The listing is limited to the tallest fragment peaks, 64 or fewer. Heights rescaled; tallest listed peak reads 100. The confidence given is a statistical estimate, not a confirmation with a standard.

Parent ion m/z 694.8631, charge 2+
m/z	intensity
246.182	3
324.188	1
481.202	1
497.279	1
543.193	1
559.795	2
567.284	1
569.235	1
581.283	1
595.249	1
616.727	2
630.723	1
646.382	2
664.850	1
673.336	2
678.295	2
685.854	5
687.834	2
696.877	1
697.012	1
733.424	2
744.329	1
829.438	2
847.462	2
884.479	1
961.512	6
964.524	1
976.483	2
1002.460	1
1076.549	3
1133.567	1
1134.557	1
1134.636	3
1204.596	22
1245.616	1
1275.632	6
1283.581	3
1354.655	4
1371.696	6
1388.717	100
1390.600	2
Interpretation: LAAGDNNSK[+86.0368]WVK
Probability correct: 85%
Mods: hydroxyisobutyrylation on K9; Elemental formula: C61H97N17O20; Error: +1.5 ppm; Explained intensity: 75%; From protein: Ras GTPase-activating-like protein IQGAP1 (Iqgap1, Q9JKF1); Neutral mass: 1387.712 Da; Order not fixed by the main ion series: K9-W10, V11-K12
Peak labels: precursor at 1388.717, y10 at 1204.596, y11 at 1275.632, y7 at 961.512, precursor-H2O²⁺ at 685.854, y8 at 1076.549, y2 at 246.182, y6 at 847.462, y5 at 733.424, y4 at 646.382, y9 at 1133.567, y9²⁺ at 567.284

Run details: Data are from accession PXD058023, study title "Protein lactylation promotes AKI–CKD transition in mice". Sample from Mus musculus. Sample conditions: material: kidney. The sample was digested using trypsin. MS/MS acquired on timsTOF Pro. Charge deconvolution was applied to those fragments whose charge was readable.